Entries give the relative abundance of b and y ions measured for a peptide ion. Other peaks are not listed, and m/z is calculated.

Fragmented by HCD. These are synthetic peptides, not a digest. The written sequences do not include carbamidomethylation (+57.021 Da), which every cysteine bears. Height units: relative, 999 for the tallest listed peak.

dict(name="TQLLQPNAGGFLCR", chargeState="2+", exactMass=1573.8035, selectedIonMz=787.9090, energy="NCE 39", mz_values=np.array([175.119,230.114,343.198,652.324,709.345,780.382,894.425,991.478,1119.536,1232.620,1345.704]), intensity_values=np.array([719,999,452,69,113,67,56,670,101,113,55]), assignment=["y1+","b2+","b3+","y5+","y6+","y7+","y8+","y9+","y10+","y11+","y12+"])

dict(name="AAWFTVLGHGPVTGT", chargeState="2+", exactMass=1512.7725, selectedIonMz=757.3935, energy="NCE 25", mz_values=np.array([120.066,143.081,177.087,278.135,329.161,377.203,474.256,476.229,492.259,520.769,531.277,569.296,577.277,593.317,618.830,668.336,669.354,676.345,686.356,697.864,725.358,789.429,838.442,846.451,937.510,983.510,1038.558,1040.531,1137.584,1185.626,1236.652,1337.700,1371.706,1394.722]), intensity_values=np.array([90,55,153,546,771,12,117,250,13,41,241,68,203,32,122,175,357,249,210,69,999,190,776,33,385,127,718,138,19,416,912,96,41,18]), assignment=["y1+","b2+","y2+","y3+","b3+","y4+","y5+","b4+","b9++","b10++","y6+","b11++","b5+","y12++","b12++","y7+","b13++","b6+","y13++","b14++","y8+","b7+","y9+","b8+","y10+","b9+","y11+","b10+","b11+","y12+","b12+","b13+","y13+","b14+"])

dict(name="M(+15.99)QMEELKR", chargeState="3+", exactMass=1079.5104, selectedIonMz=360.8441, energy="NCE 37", mz_values=np.array([152.111,175.119,208.653,273.174,276.101,303.214,337.695,403.215,407.142,416.298,545.341,674.383,805.424]), intensity_values=np.array([25,999,248,11,65,705,43,35,23,421,361,370,30]), assignment=["y2++","y1+","y3++","y4++","b2+","y2+","y5++","y6++","b3+","y3+","y4+","y5+","y6+"])

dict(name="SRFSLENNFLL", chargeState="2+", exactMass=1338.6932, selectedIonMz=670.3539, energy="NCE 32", mz_values=np.array([132.102,244.140,245.186,360.687,391.209,417.709,474.730,478.241,548.265,591.325,720.367,834.410,948.453,1095.522,1208.606]), intensity_values=np.array([74,38,235,19,21,26,265,38,342,166,243,266,999,773,69]), assignment=["y1+","b2+","y2+","b6++","b3+","b7++","b8++","b4+","b9++","b5+","b6+","b7+","b8+","b9+","b10+"])

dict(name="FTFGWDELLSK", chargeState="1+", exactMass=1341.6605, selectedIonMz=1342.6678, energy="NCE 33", mz_values=np.array([147.113,234.145,249.123,347.229,453.213,460.313,589.356,639.293,704.383,754.320,883.362,890.462,947.483,996.446,1094.552,1109.530]), intensity_values=np.array([127,905,567,611,529,999,806,326,648,509,673,211,460,465,305,147]), assignment=["y1+","y2+","b2+","y3+","b4+","y4+","y5+","b5+","y6+","b6+","b7+","y7+","y8+","b8+","y9+","b9+"])